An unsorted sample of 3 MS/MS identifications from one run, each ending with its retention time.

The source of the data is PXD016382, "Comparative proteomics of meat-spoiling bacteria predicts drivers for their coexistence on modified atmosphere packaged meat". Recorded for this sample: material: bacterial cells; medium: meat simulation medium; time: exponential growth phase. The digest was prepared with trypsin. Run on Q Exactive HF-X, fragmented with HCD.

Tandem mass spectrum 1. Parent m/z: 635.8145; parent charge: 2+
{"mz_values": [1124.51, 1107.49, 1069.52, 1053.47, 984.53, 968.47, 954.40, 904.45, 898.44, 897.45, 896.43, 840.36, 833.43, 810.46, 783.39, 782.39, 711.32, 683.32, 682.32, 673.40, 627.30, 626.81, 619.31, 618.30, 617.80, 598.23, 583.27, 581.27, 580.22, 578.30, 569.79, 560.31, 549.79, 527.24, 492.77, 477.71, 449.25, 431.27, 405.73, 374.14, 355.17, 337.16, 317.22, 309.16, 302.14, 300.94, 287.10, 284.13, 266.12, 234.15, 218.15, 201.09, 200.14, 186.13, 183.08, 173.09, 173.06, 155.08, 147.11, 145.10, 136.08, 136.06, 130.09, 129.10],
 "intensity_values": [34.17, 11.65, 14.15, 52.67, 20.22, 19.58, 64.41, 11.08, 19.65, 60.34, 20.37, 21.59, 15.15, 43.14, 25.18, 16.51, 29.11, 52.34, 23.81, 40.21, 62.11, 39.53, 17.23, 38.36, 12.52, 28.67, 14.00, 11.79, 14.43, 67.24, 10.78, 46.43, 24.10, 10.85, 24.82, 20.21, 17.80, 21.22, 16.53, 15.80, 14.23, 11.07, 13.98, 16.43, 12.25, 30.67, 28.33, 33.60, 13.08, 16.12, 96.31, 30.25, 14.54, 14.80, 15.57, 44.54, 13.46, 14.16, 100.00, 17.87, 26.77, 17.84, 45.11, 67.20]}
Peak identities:
  147.11 y1+ +K
  218.15 y2+ +A
  317.22 y3+ +V
  431.27 y4+ +N
  560.31 y5+ +E
  673.40 y6+ +I
  810.46 y7+ +H
  405.73 y7++
  449.25 y8++ +S
  984.53 y9+ +S
  492.77 y9++
  549.79 y10++ +N
  578.30 y11++ +G
  173.06 b2+ +N[Deamidated]G
  287.10 b3+ +N
  374.14 b4+ +S
  598.23 b6+ +SH
  711.32 b7+ +I
  840.36 b8+ +E
  954.40 b9+ +N
  477.71 b9++
  1053.47 b10+ +V
  527.24 b10++
  1124.51 b11+ +A
  129.10 y1-H2O+
  130.09 y1-NH3+
  200.14 y2-H2O+
  569.79 y11-NH3++
  580.22 b6-H2O+
  1107.49 b11-NH3+
  683.32 a7+
  626.81 precursor-H2O++
  627.30 precursor-NH3++
Sequence: N[Deamidated]GNSSHIENVAK
Reliability: secure
Runners-up: none
Eluted at 25.7 min

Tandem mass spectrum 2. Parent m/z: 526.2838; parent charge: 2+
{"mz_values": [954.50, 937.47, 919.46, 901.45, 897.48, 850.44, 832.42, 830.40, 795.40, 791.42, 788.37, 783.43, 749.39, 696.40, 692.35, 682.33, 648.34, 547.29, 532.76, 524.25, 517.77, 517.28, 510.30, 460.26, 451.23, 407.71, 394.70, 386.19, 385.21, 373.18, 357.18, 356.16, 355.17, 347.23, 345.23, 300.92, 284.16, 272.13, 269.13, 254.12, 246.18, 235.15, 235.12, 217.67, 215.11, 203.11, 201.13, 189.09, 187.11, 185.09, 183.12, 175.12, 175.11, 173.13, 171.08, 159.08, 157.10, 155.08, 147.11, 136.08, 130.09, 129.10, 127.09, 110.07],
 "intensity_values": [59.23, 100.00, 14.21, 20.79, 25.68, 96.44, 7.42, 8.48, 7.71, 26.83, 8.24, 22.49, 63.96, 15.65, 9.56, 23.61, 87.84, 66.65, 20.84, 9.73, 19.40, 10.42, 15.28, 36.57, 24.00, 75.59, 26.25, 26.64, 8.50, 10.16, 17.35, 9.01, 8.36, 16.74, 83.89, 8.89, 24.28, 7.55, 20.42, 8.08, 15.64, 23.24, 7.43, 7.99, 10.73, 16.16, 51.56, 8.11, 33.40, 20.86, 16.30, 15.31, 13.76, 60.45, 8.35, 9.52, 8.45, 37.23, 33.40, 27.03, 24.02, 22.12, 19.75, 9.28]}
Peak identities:
  147.11 y1+ +K
  246.18 y2+ +V
  347.23 y3+ +T
  510.30 y4+ +Y
  696.40 y6+ +SV
  783.43 y7+ +S
  897.48 y8+ +N
  954.50 y9+ +G
  155.08 b2+ +PG
  269.13 b3+ +N
  356.16 b4+ +S
  129.10 y1-H2O+
  130.09 y1-NH3+
  937.47 y9-NH3+
  524.25 b6-H2O+
  788.37 b8-H2O+
  127.09 a2+
  517.28 precursor-H2O++
  517.77 precursor-NH3++
  451.23 internal SVYT
  136.08 immonium Y
Sequence: PGNSSVYTVK
Reliability: secure
Runners-up: none
Eluted at 30.0 min

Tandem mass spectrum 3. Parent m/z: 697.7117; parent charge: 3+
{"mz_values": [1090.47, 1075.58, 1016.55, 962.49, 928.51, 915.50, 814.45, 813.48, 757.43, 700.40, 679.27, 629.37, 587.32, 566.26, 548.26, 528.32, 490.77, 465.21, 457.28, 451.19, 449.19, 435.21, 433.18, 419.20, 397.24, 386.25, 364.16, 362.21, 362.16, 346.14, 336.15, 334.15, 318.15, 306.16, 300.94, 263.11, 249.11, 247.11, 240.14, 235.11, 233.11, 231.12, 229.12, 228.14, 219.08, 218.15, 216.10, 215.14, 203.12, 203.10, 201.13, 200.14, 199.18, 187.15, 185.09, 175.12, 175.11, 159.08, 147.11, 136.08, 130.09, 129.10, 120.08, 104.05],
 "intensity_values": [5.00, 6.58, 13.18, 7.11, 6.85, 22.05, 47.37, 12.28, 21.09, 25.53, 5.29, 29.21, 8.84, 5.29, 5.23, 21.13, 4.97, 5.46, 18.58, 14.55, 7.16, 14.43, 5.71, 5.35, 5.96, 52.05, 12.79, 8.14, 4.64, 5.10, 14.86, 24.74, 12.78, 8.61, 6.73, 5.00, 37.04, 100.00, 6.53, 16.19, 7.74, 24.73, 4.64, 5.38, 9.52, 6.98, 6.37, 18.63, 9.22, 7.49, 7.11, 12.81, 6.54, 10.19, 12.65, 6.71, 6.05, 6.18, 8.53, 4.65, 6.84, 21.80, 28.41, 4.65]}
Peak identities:
  147.11 y1+ +K
  218.15 y2+ +A
  386.25 y4+ +PA
  457.28 y5+ +A
  528.32 y6+ +A
  629.37 y7+ +T
  757.43 y9+ +GA
  814.45 y10+ +G
  915.50 y11+ +T
  1016.55 y12+ +T
  215.14 b2+ +IT
  587.32 b5+ +KED
  700.40 b6+ +I
  813.48 b7+ +L
  928.51 b8+ +N[Deamidated]
  1075.58 b9+ +F
  129.10 y1-H2O+
  130.09 y1-NH3+
  200.14 y2-H2O+
  201.13 y2-NH3+
  187.15 a2+
  159.08 internal TG
  175.11 internal TT-CO
  185.09 internal TT-H2O
  203.10 internal TT
  216.10 internal TGG
  229.12 internal DI
  235.11 internal N[Deamidated]F-CO
  240.14 internal AAP
  263.11 internal N[Deamidated]F
  346.14 internal N[Deamidated]FT-H2O
  364.16 internal N[Deamidated]FT
  120.08 immonium F
Sequence: ITKEDILN[Deamidated]FTTGGATAAPAAK
Reliability: secure
Runners-up: none
Eluted at 45.8 min